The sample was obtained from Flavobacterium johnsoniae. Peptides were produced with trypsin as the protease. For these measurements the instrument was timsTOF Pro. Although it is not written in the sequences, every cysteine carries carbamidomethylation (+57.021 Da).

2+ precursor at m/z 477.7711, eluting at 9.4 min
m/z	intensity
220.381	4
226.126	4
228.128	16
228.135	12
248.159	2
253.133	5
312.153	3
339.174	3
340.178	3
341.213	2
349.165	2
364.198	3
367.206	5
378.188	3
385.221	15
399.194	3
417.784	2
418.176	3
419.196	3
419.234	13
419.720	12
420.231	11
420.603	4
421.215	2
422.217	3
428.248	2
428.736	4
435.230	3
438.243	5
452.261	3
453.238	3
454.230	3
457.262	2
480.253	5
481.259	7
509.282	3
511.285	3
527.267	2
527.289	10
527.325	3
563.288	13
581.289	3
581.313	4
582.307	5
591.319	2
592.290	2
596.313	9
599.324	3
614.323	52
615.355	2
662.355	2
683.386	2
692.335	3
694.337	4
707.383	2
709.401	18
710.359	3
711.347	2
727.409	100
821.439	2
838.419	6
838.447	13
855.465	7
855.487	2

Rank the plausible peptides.
VQLSAAHTK
Match probability: 0.99

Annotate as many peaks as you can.
228.135 b2; 248.159 y2; 341.213 b3; 367.206 y3-H2O; 385.221 y3; 419.234 y8-H2O^2; 419.720 y8-NH3^2; 428.248 b4; 438.243 y4-H2O; 509.282 y5-H2O; 527.289 y5; 596.313 y6-H2O; 614.323 y6; 707.383 b7; 709.401 y7-H2O; 727.409 y7; 838.447 y8-NH3; 855.465 y8